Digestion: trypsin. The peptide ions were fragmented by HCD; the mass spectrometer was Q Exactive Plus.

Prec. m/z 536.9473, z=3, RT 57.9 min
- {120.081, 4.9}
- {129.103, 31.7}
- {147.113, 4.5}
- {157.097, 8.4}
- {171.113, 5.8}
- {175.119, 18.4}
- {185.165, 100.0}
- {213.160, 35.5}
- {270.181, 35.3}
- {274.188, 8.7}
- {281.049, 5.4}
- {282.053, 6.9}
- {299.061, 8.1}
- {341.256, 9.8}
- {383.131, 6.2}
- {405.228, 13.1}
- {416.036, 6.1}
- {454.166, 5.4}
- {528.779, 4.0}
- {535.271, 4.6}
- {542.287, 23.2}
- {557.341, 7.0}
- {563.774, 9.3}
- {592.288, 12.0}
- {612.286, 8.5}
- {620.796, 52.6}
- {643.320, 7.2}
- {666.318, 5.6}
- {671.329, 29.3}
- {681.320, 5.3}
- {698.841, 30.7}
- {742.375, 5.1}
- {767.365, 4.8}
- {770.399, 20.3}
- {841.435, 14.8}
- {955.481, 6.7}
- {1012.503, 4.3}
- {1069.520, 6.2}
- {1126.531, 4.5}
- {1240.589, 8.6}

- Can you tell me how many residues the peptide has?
  Peptide length = 17 residues.

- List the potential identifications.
  VIGVGGGGGNAVEHMVR
Conf.: 99%
Runners-up: n/a

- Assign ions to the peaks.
  - int. GV-CO, 129.103
- int. GV, 157.097
- int. IG, 171.113
- y1, 175.119
- a2, 185.165
- b2, 213.160
- b3, 270.181
- y2, 274.188
- y3, 405.228
- y4, 542.287
- y11^2+, 563.774
- y12^2+, 592.288
- y13-NH3^2+, 612.286
- y13^2+, 620.796
- y5, 671.329
- y15^2+, 698.841
- y6, 770.399
- y7, 841.435
- y8, 955.481
- y9, 1012.503
- y10, 1069.520
- y13, 1240.589

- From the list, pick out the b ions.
  b2 and b3.

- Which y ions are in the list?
  y1, y2, y3, y4, y5, y6, y7, y8, y9, y10, y11, y12, y13 and y15.

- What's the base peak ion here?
  m/z 185.165: a2, the first 2 residues (VI), charge 1+, minus CO.

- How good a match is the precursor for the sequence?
  The mass error is -0.1 ppm, as the calculated m/z is 536.9473.